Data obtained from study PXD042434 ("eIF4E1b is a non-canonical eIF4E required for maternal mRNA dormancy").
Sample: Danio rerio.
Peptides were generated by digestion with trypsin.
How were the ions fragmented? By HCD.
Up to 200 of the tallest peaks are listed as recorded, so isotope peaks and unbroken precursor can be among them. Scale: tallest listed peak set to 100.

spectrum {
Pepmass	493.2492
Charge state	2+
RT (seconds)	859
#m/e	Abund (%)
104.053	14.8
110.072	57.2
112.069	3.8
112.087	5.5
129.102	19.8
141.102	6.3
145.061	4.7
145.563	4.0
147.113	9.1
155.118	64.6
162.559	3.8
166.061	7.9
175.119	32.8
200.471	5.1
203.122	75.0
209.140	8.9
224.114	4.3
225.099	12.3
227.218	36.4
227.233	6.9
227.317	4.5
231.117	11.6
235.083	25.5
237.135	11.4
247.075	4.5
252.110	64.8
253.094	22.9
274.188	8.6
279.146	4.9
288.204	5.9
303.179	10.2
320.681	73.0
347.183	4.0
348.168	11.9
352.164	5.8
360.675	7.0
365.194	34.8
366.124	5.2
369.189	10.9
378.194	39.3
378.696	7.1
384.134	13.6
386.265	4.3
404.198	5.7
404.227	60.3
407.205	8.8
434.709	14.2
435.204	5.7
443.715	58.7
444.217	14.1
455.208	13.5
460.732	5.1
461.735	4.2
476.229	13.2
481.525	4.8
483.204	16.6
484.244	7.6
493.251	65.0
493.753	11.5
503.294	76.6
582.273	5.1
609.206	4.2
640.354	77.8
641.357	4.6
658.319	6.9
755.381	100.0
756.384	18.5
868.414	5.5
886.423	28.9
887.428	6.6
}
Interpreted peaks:
755.381	y6
640.354	y5
503.294	y4
203.122	a2
320.681	y5²⁺
493.251	parent²⁺
404.227	y3
443.715	y7²⁺
110.072	Imm-H
378.194	y6²⁺
175.119	y1
886.423	y7
253.094	internal DH
756.384	y6+i
483.204	b4
104.053	Imm-M
434.709	y7-H2O²⁺
444.217	y7²⁺+i
384.134	internal MDH
455.208	a4
225.099	internal DH-CO
231.117	b2
493.753	parent²⁺+i
237.135	internal HV
369.189	y6-H2O²⁺
303.179	y2
209.140	internal HV-CO
484.244	parent-H2O²⁺
378.696	y6²⁺+i
887.428	y7+i
352.164	internal DHV
435.204	y7-NH3²⁺
868.414	y7-H2O
112.087	Imm-R-NH3
582.273	b5
641.357	y5+i
247.075	internal MD
Shortlist:
- VMDHVTQR 99%
Elemental formula: C40H68N14O13S
Calculated mass: 984.4811 Da
Intensity explained: 71%
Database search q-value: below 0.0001
Protein's organism: Danio rerio
Order not fixed by the main ion series: none